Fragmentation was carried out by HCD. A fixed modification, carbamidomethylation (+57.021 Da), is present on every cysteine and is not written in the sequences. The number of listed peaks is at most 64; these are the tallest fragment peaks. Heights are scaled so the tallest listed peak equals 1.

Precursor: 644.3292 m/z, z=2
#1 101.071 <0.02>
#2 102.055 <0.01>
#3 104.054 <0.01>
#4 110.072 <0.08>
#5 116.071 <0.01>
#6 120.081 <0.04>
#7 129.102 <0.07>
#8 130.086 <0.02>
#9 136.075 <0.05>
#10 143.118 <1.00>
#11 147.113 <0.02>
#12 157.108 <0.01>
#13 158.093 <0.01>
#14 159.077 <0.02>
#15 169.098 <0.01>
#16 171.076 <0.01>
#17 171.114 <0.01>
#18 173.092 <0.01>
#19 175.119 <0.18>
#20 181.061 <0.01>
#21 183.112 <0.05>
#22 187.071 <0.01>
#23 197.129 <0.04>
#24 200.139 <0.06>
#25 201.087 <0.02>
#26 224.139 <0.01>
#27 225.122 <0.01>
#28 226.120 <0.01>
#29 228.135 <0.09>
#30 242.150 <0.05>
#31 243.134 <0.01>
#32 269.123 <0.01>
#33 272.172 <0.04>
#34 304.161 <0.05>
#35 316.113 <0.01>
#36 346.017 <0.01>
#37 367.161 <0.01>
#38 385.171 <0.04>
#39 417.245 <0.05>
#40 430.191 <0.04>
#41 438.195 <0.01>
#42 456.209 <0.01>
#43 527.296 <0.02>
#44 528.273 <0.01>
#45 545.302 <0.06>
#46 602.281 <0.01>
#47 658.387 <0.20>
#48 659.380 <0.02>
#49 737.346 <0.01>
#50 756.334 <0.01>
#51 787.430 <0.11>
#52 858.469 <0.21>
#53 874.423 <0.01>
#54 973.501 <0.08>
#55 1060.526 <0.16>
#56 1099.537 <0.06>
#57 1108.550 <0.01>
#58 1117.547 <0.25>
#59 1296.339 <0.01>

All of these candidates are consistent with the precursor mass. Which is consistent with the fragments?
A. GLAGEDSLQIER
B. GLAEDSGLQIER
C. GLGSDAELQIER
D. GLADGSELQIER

The peptide is GLGSDAELQIER (C). b and y ions matched to peaks: 8 for A, 8 for B, 13 for C and 9 for D.

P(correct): 0.99
Peaks accounted for:
m/z 175.119: y_1
m/z 304.161: y_2
m/z 417.245: y_3
m/z 545.302: y_4
m/z 658.387: y_5
m/z 787.430: y_6
m/z 858.469: y_7
m/z 973.501: y_8
m/z 1060.526: y_9
m/z 1117.547: y_10
m/z 171.114: b_2
m/z 228.135: b_3
m/z 430.191: b_5
m/z 157.108: y_1-H2O
m/z 158.093: y_1-NH3
m/z 527.296: y_4-H2O
m/z 528.273: y_4-NH3
m/z 1099.537: y_10-H2O
m/z 143.118: a_2
m/z 200.139: a_3
m/z 159.077: DA-CO internal
m/z 173.092: AE-CO internal
m/z 187.071: DA internal
m/z 201.087: AE internal
m/z 225.122: EL-H2O internal
m/z 242.150: LQ internal
m/z 243.134: EL internal
m/z 316.113: DAE internal
m/z 101.071: immonium Q
m/z 102.055: immonium E